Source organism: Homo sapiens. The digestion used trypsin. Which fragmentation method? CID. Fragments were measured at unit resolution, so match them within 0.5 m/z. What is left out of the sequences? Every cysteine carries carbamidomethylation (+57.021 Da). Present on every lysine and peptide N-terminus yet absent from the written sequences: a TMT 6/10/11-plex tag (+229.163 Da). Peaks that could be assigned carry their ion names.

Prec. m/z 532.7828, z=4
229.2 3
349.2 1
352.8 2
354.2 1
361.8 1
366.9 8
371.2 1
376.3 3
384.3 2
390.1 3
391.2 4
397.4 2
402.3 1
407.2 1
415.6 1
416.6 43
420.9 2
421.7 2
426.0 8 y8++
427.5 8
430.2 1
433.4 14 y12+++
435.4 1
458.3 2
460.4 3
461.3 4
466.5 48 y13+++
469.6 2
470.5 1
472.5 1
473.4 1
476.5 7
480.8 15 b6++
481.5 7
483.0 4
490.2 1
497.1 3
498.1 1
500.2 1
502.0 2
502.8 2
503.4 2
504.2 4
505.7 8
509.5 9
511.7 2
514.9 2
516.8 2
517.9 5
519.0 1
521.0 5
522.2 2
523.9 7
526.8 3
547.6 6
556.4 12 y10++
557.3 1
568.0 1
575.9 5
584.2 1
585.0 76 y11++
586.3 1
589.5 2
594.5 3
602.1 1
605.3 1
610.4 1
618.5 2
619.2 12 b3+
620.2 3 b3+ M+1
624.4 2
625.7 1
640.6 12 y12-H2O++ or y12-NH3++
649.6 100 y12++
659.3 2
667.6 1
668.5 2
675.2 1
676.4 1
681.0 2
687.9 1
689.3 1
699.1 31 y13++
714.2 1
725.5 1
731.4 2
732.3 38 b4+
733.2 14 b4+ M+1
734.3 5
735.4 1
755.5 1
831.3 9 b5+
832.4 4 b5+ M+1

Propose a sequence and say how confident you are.
MEEIVEGCTGALHILAR
Confidence: 99%
Also possible: none found

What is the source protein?
Junction plakoglobin (JUP, P14923), residues 556 to 572 (shared; other genes: 1).

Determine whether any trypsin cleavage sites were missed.
None were missed.

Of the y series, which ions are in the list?
y8, y10, y11, y12 and y13.

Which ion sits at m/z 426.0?
The ion y8++ accounts for m/z 426.0: the last 8 residues (GALHILAR), charge 2+.